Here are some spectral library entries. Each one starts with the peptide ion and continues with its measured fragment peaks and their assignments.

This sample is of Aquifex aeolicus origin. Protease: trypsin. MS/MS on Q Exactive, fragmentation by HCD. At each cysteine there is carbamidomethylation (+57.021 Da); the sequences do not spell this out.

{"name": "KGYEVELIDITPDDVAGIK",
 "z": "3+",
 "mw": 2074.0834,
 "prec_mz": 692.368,
 "mz": [1261.665, 1185.706, 1160.616, 1143.590, 1107.568, 1072.624, 1047.534, 1029.534, 1028.563, 985.591, 932.507, 915.477, 897.606, 896.602, 895.596, 884.546, 871.448, 819.423, 814.429, 801.413, 791.427, 771.460, 754.450, 753.455, 717.376, 706.341, 700.428, 668.320, 640.321, 631.337, 602.351, 577.297, 559.296, 555.238, 498.220, 487.322, 478.229, 458.243, 438.162, 427.181, 410.215, 407.718, 388.256, 373.135, 355.124, 342.201, 330.165, 328.113, 317.218, 312.226, 284.162, 277.154, 249.159, 243.132, 229.118, 215.139, 213.086, 201.123, 199.180, 199.144, 197.128, 187.144, 175.118, 171.149],
 "intensity": [3, 11, 11, 10, 9, 14, 65, 4, 5, 7, 17, 29, 10, 8, 3, 9, 3, 41, 100, 4, 3, 18, 4, 3, 13, 22, 13, 4, 5, 11, 7, 9, 7, 6, 3, 8, 4, 8, 3, 4, 3, 34, 10, 4, 3, 5, 7, 5, 6, 3, 3, 4, 9, 3, 16, 8, 3, 14, 4, 20, 3, 3, 3, 14],
 "ion": ["b11", "", "b10", "y11", "", "", "b9", "", "y10", "", "b8", "y9", "", "", "", "", "", "b7", "y8", "b7-H2O", "a7", "", "", "", "y7", "b6", "", "", "", "b11++", "y6", "b5", "", "internal PDDVAG", "internal PDDVA", "y5", "b4", "y9++", "", "internal PDDV", "b7++", "y8++", "y4", "", "", "internal VEL", "internal DIT", "internal PDD", "y3", "", "", "", "", "internal EL", "internal EV", "internal IT", "internal PD", "internal EV-CO", "", "", "internal IT-H2O", "internal IT-CO", "", ""]}
How sure: 99%